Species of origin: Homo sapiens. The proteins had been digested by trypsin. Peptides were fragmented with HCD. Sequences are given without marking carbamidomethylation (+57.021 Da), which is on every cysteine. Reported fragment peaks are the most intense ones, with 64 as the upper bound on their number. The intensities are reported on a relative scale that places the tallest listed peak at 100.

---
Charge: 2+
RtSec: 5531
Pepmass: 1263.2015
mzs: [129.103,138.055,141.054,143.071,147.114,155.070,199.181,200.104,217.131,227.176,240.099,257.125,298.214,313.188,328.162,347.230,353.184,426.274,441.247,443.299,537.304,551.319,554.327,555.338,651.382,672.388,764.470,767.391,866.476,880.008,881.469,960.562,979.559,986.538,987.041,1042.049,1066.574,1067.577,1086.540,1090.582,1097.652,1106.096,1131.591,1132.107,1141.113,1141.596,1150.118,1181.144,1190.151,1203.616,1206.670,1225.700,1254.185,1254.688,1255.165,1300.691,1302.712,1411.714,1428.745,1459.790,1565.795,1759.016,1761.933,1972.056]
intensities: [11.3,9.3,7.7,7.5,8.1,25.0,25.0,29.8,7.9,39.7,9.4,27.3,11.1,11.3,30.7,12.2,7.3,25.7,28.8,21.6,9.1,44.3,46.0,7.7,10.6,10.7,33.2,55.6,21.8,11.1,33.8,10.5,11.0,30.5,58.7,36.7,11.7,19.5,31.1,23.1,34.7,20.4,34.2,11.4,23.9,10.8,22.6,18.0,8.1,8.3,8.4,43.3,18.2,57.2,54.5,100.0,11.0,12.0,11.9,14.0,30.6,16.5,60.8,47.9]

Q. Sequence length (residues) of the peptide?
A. The peptide is 23 residues long.

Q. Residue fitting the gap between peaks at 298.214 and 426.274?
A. The step is 128.060; glutamine (Q) has residue mass 128.059 and matches it.

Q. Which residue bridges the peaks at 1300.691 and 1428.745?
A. A residue mass of 128.059, that of glutamine (Q), matches the observed gap of 128.054.

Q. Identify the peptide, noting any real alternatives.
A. LLAQQPLPVHQPHSLVSEGFTVK
Probability correct: 0.99

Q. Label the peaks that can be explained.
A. 129.103 (y(1)-H2O); 147.114 (y(1)); 199.181 (a(2)); 200.104 (AQ internal); 227.176 (b(2)); 257.125 (QQ internal); 298.214 (b(3)); 313.188 (LAQ internal); 328.162 (AQQ internal); 347.230 (y(3)); 426.274 (b(4)); 441.247 (LAQQ internal); 537.304 (b(5)-NH3); 551.319 (y(5)); 554.327 (b(5)); 651.382 (b(6)); 672.388 (PLPVHQ internal); 764.470 (b(7)); 767.391 (y(7)); 866.476 (y(8)); 880.008 (b(16)²⁺); 881.469 (y(16)²⁺); 979.559 (y(9)); 986.538 (y(18)²⁺); 987.041 (y(18)²⁺ isotope); 1042.049 (y(19)-NH3²⁺); 1066.574 (y(10)); 1097.652 (b(10)); 1106.096 (y(20)-NH3²⁺); 1131.591 (b(21)-H2O²⁺); 1132.107 (b(21)-NH3²⁺); 1141.113 (y(21)-H2O²⁺); 1141.596 (y(21)-NH3²⁺); 1150.118 (y(21)²⁺); 1181.144 (b(22)-H2O²⁺); 1190.151 (b(22)²⁺); 1203.616 (y(11)); 1206.670 (y(22)²⁺); 1225.700 (b(11)); 1254.185 (precursor-H2O²⁺); 1254.688 (precursor-NH3²⁺); 1300.691 (y(12)); 1411.714 (y(13)-NH3); 1428.745 (y(13)); 1459.790 (b(13)); 1565.795 (y(14)); 1759.016 (b(16)); 1761.933 (y(16)); 1972.056 (y(18))

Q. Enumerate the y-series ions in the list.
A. y1, y3, y5, y7, y8, y9, y10, y11, y12, y13, y14, y16, y18, y21 and y22.

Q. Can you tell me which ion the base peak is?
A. The ion at m/z 1300.691 is y(12), corresponding to the last 12 residues (PHSLVSEGFTVK), charge 1+.

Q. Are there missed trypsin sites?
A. No missed cleavages.

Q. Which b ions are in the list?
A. b2, b3, b4, b5, b6, b7, b10, b11, b13, b16 and b22.